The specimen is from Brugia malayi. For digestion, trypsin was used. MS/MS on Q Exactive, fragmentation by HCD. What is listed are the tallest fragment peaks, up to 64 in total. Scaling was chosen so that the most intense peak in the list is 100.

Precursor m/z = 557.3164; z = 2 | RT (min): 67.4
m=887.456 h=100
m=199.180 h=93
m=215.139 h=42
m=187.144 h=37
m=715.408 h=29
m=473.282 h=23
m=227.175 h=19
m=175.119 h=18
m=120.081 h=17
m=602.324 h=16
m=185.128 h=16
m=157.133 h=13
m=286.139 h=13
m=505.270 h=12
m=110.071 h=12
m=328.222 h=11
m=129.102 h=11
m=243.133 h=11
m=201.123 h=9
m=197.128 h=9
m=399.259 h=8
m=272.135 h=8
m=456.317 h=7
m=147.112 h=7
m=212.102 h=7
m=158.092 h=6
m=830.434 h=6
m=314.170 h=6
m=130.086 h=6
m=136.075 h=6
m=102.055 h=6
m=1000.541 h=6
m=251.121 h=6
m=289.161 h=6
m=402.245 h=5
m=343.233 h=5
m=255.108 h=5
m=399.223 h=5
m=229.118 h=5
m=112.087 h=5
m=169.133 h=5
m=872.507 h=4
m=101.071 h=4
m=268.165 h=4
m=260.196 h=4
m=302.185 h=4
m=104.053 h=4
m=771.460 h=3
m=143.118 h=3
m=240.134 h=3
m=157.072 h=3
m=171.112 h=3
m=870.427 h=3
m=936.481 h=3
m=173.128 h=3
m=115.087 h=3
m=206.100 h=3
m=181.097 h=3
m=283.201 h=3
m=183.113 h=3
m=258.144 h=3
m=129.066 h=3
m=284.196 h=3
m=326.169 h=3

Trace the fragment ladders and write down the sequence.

The precursor at m/z 557.3164 with charge 2+ has a neutral mass of 1112.618 Da.

y fragments, read from the C-terminus, starting with one water and one proton (19.018):
y1 175.119: +156.101 = R
y2 289.161: +114.042 = N
y3 402.245: +113.084 = L/I
y4 473.282: +71.037 = A
y5 602.324: +129.042 = E
y6 715.408: +113.084 = L/I
y7 830.434: +115.026 = D
y8 887.456: +57.022 = G
y9 1000.541: +113.085 = L/I
Last y -> MH+ (whole peptide): 113.08 = L/I

With a proton (1.007) as the starting point, the b ladder from the N-terminus reads:
b2 227.175: +226.168 = perhaps L/I + L/I
b3 284.196: +57.021 = G
b4 399.223: +115.027 = D

LIGDLEALNR is the matched peptide, and its calculated mass is 1112.619 Da. The mass differences alone cannot distinguish L from I.

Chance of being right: 0.99
Marked peaks:
* 175.119 = y1 +R
* 289.161 = y2 +N
* 402.245 = y3 +L
* 473.282 = y4 +A
* 602.324 = y5 +E
* 715.408 = y6 +L
* 830.434 = y7 +D
* 887.456 = y8 +G
* 1000.541 = y9 +I
* 227.175 = b2 +LI
* 284.196 = b3 +G
* 399.223 = b4 +D
* 158.092 = y1-NH3
* 272.135 = y2-NH3
* 870.427 = y8-NH3
* 199.180 = a2
* 143.118 = internal IG-CO
* 157.133 = internal AL-CO
* 171.112 = internal IG
* 185.128 = internal AL
* 201.123 = internal DL-CO
* 215.139 = internal LE-CO
* 229.118 = internal DL
* 243.133 = internal LE
* 286.139 = internal IGD
* 314.170 = internal LEA
* 102.055 = immonium E
* 112.087 = immonium R-NH3